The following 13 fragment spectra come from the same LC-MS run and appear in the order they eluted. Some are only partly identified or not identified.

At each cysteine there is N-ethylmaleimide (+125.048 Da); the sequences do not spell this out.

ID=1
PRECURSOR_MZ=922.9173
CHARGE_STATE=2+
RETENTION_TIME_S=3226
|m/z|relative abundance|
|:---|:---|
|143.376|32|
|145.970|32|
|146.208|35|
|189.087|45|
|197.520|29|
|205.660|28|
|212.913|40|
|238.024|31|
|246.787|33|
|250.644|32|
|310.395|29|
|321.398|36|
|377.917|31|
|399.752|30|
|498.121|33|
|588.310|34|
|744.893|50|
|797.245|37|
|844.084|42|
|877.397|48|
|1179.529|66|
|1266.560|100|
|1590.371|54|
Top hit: STINYSSSGASSN[Deamidated]GNGNVK
Chance of being right: 0.85
Precursor error: +0.9 ppm | Share of listed intensity explained: 32% | Cleavages seen: 5 of 18 | Protein's organism: Drosophila melanogaster
Interpreted peaks:
y6: 588.31
y9: 877.40
y13: 1179.53
y14: 1266.56
b2: 189.09

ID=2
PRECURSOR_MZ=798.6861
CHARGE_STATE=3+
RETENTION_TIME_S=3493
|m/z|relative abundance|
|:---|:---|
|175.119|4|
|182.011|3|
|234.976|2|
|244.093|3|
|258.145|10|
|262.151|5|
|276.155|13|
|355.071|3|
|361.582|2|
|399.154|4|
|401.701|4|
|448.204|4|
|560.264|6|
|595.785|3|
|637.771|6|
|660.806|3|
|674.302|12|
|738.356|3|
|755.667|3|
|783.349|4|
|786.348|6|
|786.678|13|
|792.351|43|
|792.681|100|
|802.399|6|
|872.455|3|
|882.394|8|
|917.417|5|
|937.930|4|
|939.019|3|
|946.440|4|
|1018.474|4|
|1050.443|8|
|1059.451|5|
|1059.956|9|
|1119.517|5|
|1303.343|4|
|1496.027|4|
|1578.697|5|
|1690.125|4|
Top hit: QDEEKSELDEATTDKPEGDEK with an M+1 precursor
Chance of being right: 0.99
Share of listed intensity explained: 79% | Cleavages seen: 12 of 20 | Protein's organism: Drosophila melanogaster
Interpreted peaks:
y2: 276.16
y4: 448.20
y6: 674.30
y7: 802.40
y7^2: 401.70
y8: 917.42
y9: 1018.47
y10: 1119.52
y10^2: 560.26
y11^2: 595.79
y16^2: 882.39
y17^2: 946.44
y20^3: 755.67
b2: 244.09
b11^2: 637.77
b19^2: 1059.45
y2-18: 258.15
y17-17^2: 937.93
b19-18^2: 1050.44
precursor-18^3: 792.35
precursor-17^3: 792.68
int. PEGD: 399.15
b19^2 13C: 1059.96

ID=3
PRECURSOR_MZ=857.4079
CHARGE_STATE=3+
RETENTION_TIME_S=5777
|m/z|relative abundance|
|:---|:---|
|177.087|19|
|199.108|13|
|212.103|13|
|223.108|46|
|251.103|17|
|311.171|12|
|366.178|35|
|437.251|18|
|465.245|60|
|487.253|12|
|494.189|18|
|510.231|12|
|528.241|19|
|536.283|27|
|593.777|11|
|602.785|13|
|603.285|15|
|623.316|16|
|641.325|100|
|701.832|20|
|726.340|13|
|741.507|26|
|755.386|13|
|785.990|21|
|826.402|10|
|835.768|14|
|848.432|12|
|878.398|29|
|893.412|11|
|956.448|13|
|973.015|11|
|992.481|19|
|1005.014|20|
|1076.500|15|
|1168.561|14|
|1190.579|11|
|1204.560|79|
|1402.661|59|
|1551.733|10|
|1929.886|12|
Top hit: SYQDIDRPTQPTPTNSQPGPNVAS
Chance of being right: 0.90
Precursor error: -1.0 ppm | Share of listed intensity explained: 76% | Cleavages seen: 9 of 23 | Protein's organism: Drosophila melanogaster
Interpreted peaks:
y2: 177.09
y5: 487.25
y7: 641.33
y12: 1168.56
b2: 251.10
b4: 494.19
b7: 878.40
b9: 1076.50
b10: 1204.56
b10^2: 602.79
b12: 1402.66
b12^2: 701.83
b17: 1929.89
y7-18: 623.32
b10-18^2: 593.78
b17-18^2: 956.45
a2: 223.11
int. PT: 199.11
int. PN: 212.10
int. PNV: 311.17
int. PGPN: 366.18
int. PGPNV: 465.25
int. PTNSQ: 528.24
int. PGPNVA: 536.28
b10^2 13C: 603.29

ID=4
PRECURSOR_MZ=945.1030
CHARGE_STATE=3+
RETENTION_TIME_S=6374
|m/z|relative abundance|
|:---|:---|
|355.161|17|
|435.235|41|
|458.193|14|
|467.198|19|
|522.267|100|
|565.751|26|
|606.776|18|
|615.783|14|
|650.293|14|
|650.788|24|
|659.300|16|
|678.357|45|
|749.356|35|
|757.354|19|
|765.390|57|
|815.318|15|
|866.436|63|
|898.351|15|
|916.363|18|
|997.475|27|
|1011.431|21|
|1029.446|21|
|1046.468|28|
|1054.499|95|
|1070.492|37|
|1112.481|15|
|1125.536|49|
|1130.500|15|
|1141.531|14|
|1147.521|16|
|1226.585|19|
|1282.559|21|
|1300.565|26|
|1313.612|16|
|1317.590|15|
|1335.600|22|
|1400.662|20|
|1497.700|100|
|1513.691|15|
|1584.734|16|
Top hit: QHYM[Oxidation]QQTLTTSPSSTAGMTSGVSPYR with an M+1 precursor
Chance of being right: 0.98
Share of listed intensity explained: 77% | Cleavages seen: 15 of 25 | Protein's organism: Drosophila melanogaster
Interpreted peaks:
y3: 435.24
y4: 522.27
y6: 678.36
y7: 765.39
y8: 866.44
y9: 997.48
y10: 1054.50
y11: 1125.54
y12: 1226.59
y13: 1313.61
y15: 1497.70
y15^2: 749.36
y16: 1584.73
b7^2: 467.20
b8: 1046.47
b9: 1147.52
b11: 1335.60
b6-17: 815.32
b7-17: 916.36
b7-18^2: 458.19
b8-17: 1029.45
b9-17: 1130.50
b9-17^2: 565.75
b10-18^2: 615.78
b11-18: 1317.59
b11-18^2: 659.30

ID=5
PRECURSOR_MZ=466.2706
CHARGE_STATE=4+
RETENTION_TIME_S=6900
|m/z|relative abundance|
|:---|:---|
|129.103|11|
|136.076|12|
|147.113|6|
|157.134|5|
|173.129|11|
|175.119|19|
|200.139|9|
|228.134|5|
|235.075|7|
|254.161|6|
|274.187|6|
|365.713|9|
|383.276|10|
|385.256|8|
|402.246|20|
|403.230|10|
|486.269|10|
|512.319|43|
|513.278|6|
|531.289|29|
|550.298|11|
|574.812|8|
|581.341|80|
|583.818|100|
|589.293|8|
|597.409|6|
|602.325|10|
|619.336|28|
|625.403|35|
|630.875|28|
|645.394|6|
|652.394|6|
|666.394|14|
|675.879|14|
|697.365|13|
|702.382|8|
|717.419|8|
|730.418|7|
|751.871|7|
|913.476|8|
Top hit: RLLELAPRPDVAQQ[Deamidated]VR
Chance of being right: 0.65
Not ruled out: RLLELAPRPDVAQ[Deamidated]QVR (prob. 0.35)
Same sequence; the site is what is uncertain.
Protein's organism: Drosophila melanogaster
Interpreted peaks (best match):
y1: 175.12
y2: 274.19
y3: 403.23
y4: 531.29
y5: 602.33
y8: 913.48
y10^2: 583.82
y11^2: 619.34
y12^2: 675.88
b3: 383.28
b4: 512.32
b5: 625.40
b10^2: 581.34
b11^2: 630.88
b12^2: 666.39
b13^2: 730.42
y4-18: 513.28
y10-18^2: 574.81
a5: 597.41
int. PR: 254.16

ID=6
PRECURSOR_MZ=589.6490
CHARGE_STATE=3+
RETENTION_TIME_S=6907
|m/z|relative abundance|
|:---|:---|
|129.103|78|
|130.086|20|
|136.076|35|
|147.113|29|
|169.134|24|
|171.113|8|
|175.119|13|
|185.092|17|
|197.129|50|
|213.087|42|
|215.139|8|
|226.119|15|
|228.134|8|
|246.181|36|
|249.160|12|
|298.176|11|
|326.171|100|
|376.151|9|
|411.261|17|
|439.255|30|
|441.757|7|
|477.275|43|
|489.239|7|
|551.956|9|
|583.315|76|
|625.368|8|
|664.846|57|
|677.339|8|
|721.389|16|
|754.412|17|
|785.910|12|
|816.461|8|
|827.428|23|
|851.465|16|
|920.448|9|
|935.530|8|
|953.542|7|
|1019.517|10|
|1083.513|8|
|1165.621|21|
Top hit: [Delta:H(2)C(2)]-LGEIYPDAKEHIEVK
Chance of being right: 0.70
Interpreted peaks:
y1: 147.11
y2: 246.18
y5: 625.37
y6: 754.41
y7^2: 441.76
y8: 953.54
y8^2: 477.28
y10: 1165.62
y10^2: 583.32
y11^2: 664.85
y12^2: 721.39
y13^2: 785.91
b2: 197.13
b3: 326.17
b4: 439.26
y1-18: 129.10
y1-17: 130.09
y8-18: 935.53
a2: 169.13
a3: 298.18
a4: 411.26
int. PD-28: 185.09
int. PD: 213.09
int. YPD: 376.15
int. IYPD: 489.24
Imm-Y: 136.08

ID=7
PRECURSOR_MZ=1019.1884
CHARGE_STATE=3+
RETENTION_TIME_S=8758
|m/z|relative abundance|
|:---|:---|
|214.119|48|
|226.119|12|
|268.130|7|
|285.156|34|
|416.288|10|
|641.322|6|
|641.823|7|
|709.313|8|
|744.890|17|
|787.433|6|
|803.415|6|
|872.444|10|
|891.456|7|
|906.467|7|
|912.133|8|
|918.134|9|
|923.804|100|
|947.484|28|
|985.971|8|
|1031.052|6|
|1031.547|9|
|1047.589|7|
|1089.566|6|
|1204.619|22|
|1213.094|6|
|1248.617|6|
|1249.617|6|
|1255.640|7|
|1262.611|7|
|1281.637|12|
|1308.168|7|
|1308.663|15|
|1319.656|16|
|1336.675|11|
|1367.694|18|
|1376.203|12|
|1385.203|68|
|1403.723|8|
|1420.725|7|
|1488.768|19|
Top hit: NVAPGPGGLDDHLKGHPGATDLFGQADAVVK with an M+2 precursor
Chance of being right: 0.90
Share of listed intensity explained: 69% | Cleavages seen: 9 of 30 | Protein's organism: Drosophila melanogaster
Interpreted peaks:
y4: 416.29
y8: 787.43
y10: 1047.59
y15: 1488.77
y15^2: 744.89
y20^2: 1031.05
y26^2: 1308.17
y27^2: 1336.68
y28^2: 1385.20
y28^3: 923.80
y29^2: 1420.73
y29^3: 947.48
b2: 214.12
b3: 285.16
y28-18^2: 1376.20
b3-17: 268.13
int. APG: 226.12
y20^2 13C: 1031.55
y26^2 13C: 1308.66

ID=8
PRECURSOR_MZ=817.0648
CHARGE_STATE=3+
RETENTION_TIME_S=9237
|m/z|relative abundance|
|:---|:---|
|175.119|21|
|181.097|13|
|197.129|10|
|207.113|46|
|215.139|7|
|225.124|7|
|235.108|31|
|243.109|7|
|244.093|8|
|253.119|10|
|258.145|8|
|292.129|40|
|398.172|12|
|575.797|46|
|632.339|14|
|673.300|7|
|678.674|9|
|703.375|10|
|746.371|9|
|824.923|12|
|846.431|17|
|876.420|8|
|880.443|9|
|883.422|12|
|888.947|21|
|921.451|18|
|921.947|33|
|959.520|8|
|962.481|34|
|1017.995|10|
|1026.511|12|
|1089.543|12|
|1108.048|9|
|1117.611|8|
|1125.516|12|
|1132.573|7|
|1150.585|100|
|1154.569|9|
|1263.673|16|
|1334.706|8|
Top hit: SFYQFQN[Deamidated]QAALPGLHDQVEQK
Chance of being right: 0.50
Not ruled out: SFYQFQNQ[Deamidated]AALPGLHDQVEQK (prob. 0.45)
Same sequence; the site is what is uncertain.
Protein's organism: Drosophila melanogaster
Interpreted peaks (best match):
y6: 746.37
y7: 883.42
y10: 1150.59
y10^2: 575.80
y11: 1263.67
y11^2: 632.34
y12: 1334.71
y13^2: 703.38
y15^2: 824.92
y16^2: 888.95
y17^2: 962.48
y18^2: 1026.51
y19^2: 1108.05
b2: 235.11
b3: 398.17
b5: 673.30
y2-17: 258.15
y10-18: 1132.57
y16-17^2: 880.44
y18-17^2: 1018.00
a2: 207.11
int. QN[Deamidated]: 244.09
int. YQ: 292.13

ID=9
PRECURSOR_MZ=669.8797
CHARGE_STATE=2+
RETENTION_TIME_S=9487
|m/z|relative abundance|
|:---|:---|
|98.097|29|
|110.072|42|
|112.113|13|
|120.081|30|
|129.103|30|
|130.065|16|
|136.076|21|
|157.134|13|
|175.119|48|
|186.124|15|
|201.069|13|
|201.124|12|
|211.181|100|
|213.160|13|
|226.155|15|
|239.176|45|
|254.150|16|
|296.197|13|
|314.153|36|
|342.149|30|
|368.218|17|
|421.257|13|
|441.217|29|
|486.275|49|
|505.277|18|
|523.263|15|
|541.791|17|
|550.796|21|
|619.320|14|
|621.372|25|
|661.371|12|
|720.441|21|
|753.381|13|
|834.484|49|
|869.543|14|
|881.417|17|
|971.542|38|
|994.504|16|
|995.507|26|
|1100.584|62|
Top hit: [Delta:H(2)C(2)]-LVEHNVSIFVR
Chance of being right: 0.85
Precursor error: -0.5 ppm | Share of listed intensity explained: 62% | Cleavages seen: 7 of 10
Interpreted peaks:
y1: 175.12
y3: 421.26
y5: 621.37
y6: 720.44
y7: 834.48
y8: 971.54
y8^2: 486.28
y9: 1100.58
y9^2: 550.80
b2: 239.18
b3: 368.22
b4: 505.28
b5: 619.32
y9-18^2: 541.79
a1: 112.11
a2: 211.18
precursor-17^2: 661.37
int. SI: 201.12
Imm-H: 110.07
Imm-F: 120.08

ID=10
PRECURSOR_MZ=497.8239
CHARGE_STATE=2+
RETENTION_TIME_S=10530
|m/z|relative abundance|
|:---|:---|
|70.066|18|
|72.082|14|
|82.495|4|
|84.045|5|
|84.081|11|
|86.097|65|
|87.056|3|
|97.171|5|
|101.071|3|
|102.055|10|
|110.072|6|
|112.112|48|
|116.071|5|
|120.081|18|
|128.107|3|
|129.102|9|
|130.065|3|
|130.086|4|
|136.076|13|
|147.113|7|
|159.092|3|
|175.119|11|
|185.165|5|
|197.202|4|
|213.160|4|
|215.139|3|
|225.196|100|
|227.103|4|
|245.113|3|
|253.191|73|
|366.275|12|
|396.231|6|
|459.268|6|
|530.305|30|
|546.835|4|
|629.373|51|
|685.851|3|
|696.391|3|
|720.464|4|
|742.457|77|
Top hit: [Delta:H(2)C(2)]-LLIVAQVGR
Chance of being right: 0.80
Interpreted peaks:
y1: 175.12
y4: 459.27
y5: 530.31
y6: 629.37
y7: 742.46
b2: 253.19
b3: 366.28
a1: 112.11
a2: 225.20
int. IV-28: 185.17
int. IV: 213.16
Imm-V: 72.08
Imm-Q-17: 84.05
Imm-L/I: 86.10
Imm-Q: 101.07

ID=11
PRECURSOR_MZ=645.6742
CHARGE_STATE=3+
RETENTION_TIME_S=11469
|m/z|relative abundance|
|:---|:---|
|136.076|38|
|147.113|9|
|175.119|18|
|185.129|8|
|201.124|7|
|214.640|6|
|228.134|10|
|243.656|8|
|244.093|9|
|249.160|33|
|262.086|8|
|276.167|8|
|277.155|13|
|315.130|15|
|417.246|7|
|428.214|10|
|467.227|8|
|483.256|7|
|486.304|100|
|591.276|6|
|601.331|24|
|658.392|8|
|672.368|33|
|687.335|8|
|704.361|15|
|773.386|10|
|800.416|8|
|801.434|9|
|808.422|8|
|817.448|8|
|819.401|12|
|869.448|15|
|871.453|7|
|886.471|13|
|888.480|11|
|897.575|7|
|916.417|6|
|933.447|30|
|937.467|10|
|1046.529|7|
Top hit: YLNEALLAINM[Oxidation]ADPITR with an M+1 precursor
Chance of being right: 0.99
Share of listed intensity explained: 83% | Cleavages seen: 12 of 16 | Protein's organism: Drosophila melanogaster
Interpreted peaks:
y1: 175.12
y2: 276.17
y4: 486.30
y4^2: 243.66
y5: 601.33
y6: 672.37
y7: 819.40
y8: 933.45
y8^2: 467.23
y9: 1046.53
b2: 277.16
b5: 591.28
b6: 704.36
b7: 817.45
b8: 888.48
y8-64: 869.45
y8-17: 916.42
b6-17: 687.34
b7-17: 800.42
b8-17: 871.45
a2: 249.16
int. AL: 185.13
int. LN: 228.13
int. NE: 244.09
int. NM[Oxidation]: 262.09
int. NEA: 315.13
int. LNEA: 428.21
Imm-Y: 136.08

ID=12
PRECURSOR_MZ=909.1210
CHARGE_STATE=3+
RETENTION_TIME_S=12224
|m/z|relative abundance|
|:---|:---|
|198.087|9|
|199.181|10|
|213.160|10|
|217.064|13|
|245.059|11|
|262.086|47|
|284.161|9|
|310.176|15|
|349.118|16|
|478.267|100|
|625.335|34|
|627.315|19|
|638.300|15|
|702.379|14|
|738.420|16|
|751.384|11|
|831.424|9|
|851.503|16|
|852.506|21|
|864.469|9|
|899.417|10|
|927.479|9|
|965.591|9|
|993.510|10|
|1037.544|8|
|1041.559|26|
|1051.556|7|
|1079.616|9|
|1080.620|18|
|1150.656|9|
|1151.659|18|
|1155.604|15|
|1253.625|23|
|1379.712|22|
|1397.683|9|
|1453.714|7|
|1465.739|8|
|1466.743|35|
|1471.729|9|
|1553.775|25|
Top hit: VLVM[Oxidation]DAGHLVEFGSPYELLTSSESK with an M+1 precursor
Chance of being right: 0.90
Share of listed intensity explained: 19% | Cleavages seen: 8 of 24 | Protein's organism: Drosophila melanogaster
Interpreted peaks:
y6: 638.30
y7: 751.38
y8: 864.47
y9: 993.51
y11: 1253.63
y11^2: 627.32
y13: 1397.68
b2: 213.16
b10: 1051.56
b14: 1471.73
b14-18: 1453.71

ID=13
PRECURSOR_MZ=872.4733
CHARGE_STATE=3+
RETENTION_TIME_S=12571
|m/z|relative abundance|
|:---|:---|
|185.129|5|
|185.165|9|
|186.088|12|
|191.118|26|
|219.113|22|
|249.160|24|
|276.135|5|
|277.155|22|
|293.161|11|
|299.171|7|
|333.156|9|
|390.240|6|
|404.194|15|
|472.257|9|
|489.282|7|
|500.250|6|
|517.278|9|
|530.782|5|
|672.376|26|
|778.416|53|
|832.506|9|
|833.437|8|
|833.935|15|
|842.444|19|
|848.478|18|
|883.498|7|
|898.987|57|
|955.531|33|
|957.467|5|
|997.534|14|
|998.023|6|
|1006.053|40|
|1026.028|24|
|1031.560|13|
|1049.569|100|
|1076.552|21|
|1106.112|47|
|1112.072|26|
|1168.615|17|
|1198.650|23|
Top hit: AFGQLSTLLQPDAVLPDASPVYRR with an M+1 precursor
Chance of being right: 0.99
Share of listed intensity explained: 73% | Cleavages seen: 12 of 23 | Protein's organism: Drosophila melanogaster
Interpreted peaks:
y7: 848.48
y9^2: 530.78
y12^2: 672.38
y14^2: 778.42
y15^2: 842.44
y16^2: 898.99
y17^2: 955.53
y18^2: 1006.05
y19^2: 1049.57
y20^2: 1106.11
y22^2: 1198.65
b2: 219.11
b3: 276.14
b4: 404.19
b5: 517.28
y15-18^2: 833.44
y15-17^2: 833.94
y18-17^2: 997.53
b5-17: 500.25
a2: 191.12
a5: 489.28
int. GQ: 186.09
int. GQL: 299.17
int. FGQ: 333.16

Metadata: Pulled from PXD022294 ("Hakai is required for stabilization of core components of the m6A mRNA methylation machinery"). The sample originates from Drosophila melanogaster. Sample details: strain: S2R+; material: cells; genotype: control knockdown (lacZ dsRNA). Digestion of the proteins employed trypsin. The fragmentation method was HCD, and the measurements were made on Q Exactive Plus.